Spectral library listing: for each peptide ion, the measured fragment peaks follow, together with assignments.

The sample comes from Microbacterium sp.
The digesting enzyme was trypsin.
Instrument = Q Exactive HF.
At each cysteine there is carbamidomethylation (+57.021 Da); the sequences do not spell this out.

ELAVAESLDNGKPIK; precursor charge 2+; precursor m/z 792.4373
110.0715: 17
143.1194: 16 int. AV-CO
147.1129: 19 y1
171.1134: 16 int. AV
175.1202: 22
215.1394: 57 a2
243.1346: 86 b2
268.1651: 14
296.1623: 17 b3-H2O
302.4768: 13
314.1723: 80 b3
357.2506: 44 y3
367.2406: 13
656.4051: 15 y6
673.3275: 49
774.4466: 14
971.5594: 49 y9
1100.6068: 26 y10
1171.6335: 100 y11
1270.6996: 19 y12
1341.7416: 22 y13
Est. probability: 99%

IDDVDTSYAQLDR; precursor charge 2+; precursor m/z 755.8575
110.0716: 7
129.1023: 7
143.1181: 6
157.1098: 7 y1-H2O
169.0974: 6
171.1129: 8
175.1195: 45 y1
187.1087: 9
188.4588: 6
195.0892: 7
201.1233: 9 a2
213.1927: 10
229.1194: 20 b2
244.0923: 11
326.1821: 59
343.1628: 17
343.2081: 8
344.1459: 41 b3
397.2126: 15
415.2210: 6
602.3265: 8 y5
623.3705: 7
641.3726: 100
729.3881: 7
739.3864: 17
852.4330: 11 y7
953.4766: 8 y8
954.4703: 20
1068.4960: 22 y9
1069.4948: 39
1168.5803: 6
1283.5868: 8
1398.6337: 9
Est. probability: 99%

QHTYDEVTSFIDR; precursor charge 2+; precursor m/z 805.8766
120.0810: 5 imm(F)
129.1022: 8
175.1192: 65 y1
204.1350: 7
220.1194: 47
221.1031: 45
248.1144: 56 b2-H2O
249.0981: 100 b2-NH3
266.1243: 40 b2
288.1333: 5
290.1465: 5 y2
349.1612: 6 b3-H2O
350.1452: 49 b3-NH3
359.1675: 6
367.1696: 9 b3
412.2253: 6
430.2297: 37
467.2010: 10
501.2668: 6
610.2240: 7
627.2557: 6 b5-H2O
628.2389: 16 b5-NH3
637.3273: 9 y5
738.3820: 40 y6
739.2673: 6
757.2778: 10 b6-NH3
796.8714: 6 p-H2O++
837.4479: 21 y7
838.4382: 6
966.4869: 40 y8
1081.5223: 60 y9
1244.5826: 50 y10
1327.6255: 9 y11-H2O
1345.6233: 100 y11
Est. probability: 99%

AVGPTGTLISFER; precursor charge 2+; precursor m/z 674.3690
101.0715: 34
102.0560: 4 imm(E)
110.0717: 5
120.0811: 56 imm(F)
127.0867: 44 int. GP-CO
129.1026: 14
143.1180: 100 a2
155.0816: 42 int. GP
159.0923: 7
169.1337: 20
171.1126: 40 b2
171.1493: 7
175.1190: 48 y1
187.1433: 4
197.1288: 20
198.0878: 8
199.1078: 8 int. PT
211.1079: 5
213.3067: 6
216.0982: 19
228.1347: 18 b3
233.1654: 40
238.1187: 14 int. GPT-H2O
256.1301: 25 int. GPT
261.1599: 7
276.1350: 7
283.1776: 5
304.1619: 5 y2
310.2128: 4
313.1532: 4 int. GPTG
359.2404: 6
396.1884: 6
451.2314: 5 y3
509.2734: 6
527.2792: 5
533.3051: 6
538.2623: 66 y4
543.3632: 5
640.3664: 4
651.3462: 59 y5
672.4008: 7
743.4368: 15
764.4308: 48 y6
786.4058: 4
815.4865: 4
842.4114: 7
865.4792: 39 y7
871.4987: 14
872.5002: 21
904.4866: 15 y8-H2O
922.4996: 84 y8
958.5334: 25
959.5392: 58
971.4476: 6
1005.5375: 13 y9-H2O
1023.5470: 59 y9
1042.4700: 14
1069.5811: 6
1070.5691: 7
1086.5922: 7
1087.5818: 24
1120.6035: 25 y10
1155.5782: 6
1177.6206: 70 y11
Est. probability: 99%